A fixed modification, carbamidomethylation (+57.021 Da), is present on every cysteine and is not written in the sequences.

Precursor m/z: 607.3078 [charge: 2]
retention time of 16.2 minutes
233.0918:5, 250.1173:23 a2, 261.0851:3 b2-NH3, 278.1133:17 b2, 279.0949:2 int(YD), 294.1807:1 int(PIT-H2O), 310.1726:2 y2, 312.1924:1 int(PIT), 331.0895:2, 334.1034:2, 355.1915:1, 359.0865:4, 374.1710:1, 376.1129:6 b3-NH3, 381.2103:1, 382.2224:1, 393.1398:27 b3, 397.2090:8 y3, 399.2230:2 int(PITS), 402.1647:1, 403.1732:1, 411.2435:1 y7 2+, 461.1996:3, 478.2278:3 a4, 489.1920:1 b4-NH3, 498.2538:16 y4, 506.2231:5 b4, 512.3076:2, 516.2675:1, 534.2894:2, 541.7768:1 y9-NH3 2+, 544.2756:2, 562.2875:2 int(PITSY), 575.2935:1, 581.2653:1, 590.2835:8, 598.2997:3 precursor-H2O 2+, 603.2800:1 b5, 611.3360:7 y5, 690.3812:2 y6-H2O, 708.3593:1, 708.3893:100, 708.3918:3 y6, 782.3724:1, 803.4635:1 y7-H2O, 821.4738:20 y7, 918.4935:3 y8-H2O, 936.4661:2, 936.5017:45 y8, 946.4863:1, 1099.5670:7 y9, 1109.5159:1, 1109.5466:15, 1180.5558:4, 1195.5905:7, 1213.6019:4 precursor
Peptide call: NYDLPITSYK
Match confidence: high
Formula: C56H84N12O18 | Precursor mass error: -1.3 ppm | Intensity explained: 56% | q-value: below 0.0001 | From protein: Dipeptidyl aminopeptidase A (STE13, P33894) | Residues: 658-667 | Organism: Saccharomyces cerevisiae | Precursor neutral mass: 1212.601 Da | Residues whose order the peaks leave open: Y9-K10

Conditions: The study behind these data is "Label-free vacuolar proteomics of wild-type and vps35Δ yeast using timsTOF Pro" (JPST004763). Sample origin: Saccharomyces cerevisiae. Experimental condition: strain: BY4741; material: isolated vacuoles; genotype: vps35 deletion; time: stationary phase. The peptides result from digestion with trypsin. Recorded on timsTOF Pro.